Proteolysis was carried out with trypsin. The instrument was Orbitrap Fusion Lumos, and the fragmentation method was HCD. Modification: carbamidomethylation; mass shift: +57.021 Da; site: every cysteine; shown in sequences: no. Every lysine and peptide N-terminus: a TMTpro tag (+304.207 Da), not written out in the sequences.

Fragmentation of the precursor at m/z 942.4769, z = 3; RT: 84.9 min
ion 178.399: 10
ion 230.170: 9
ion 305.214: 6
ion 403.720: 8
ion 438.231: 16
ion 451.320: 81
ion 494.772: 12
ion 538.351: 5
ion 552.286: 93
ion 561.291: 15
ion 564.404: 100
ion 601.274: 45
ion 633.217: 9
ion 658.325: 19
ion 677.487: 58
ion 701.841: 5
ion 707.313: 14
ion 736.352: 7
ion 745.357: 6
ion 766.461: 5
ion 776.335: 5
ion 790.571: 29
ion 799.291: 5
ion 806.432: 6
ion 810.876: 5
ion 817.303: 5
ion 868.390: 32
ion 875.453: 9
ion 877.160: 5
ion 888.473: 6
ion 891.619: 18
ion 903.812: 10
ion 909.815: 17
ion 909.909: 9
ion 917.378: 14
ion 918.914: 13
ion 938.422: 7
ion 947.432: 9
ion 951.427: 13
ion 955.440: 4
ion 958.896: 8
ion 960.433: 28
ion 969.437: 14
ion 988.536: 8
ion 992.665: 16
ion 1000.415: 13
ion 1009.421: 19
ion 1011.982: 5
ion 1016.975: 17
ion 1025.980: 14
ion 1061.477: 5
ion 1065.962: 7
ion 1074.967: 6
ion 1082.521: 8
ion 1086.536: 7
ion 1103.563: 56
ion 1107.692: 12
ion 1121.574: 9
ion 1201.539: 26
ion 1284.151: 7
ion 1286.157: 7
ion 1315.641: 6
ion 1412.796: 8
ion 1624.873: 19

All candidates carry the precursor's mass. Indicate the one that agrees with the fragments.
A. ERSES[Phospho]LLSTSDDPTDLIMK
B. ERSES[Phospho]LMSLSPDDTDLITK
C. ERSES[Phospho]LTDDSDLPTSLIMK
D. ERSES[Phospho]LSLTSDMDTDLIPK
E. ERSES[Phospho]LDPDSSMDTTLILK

E, i.e. ERSES[Phospho]LDPDSSMDTTLILK. The b and y ion matches total 4 for A, 4 for B, 4 for C, 4 for D and 16 for E.

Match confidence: 98%
Peak identities: 451.320 y1; 564.404 y2; 677.487 y3; 790.571 y4; 891.619 y5; 992.665 y6; 1107.692 y7; 1412.796 y10; 1624.873 y12; 806.432 b4; 403.720 b4++; 1201.539 b7; 601.274 b7++; 707.313 b9++; 917.378 b13++; 1074.967 b16++; 875.453 b5-H3PO4; 438.231 b5-H3PO4++; 988.536 b6-H3PO4; 494.772 b6-H3PO4++; 1103.563 b7-H3PO4; 552.286 b7-H3PO4++; 1315.641 b9-H3PO4; 658.325 b9-H3PO4++; 701.841 b10-H3PO4++; 745.357 b11-H3PO4++; 810.876 b12-H3PO4++; 868.390 b13-H3PO4++; 918.914 b14-H3PO4++; 958.896 b14-H2O++; 969.437 b15-H3PO4++; 1009.421 b15-H2O++; 1025.980 b16-H3PO4++; 1065.962 b16-H2O++; 1082.521 b17-H3PO4++; 909.815 precursor-H3PO4+++; 633.217 internal PDSSMD; 305.214 cleaved tag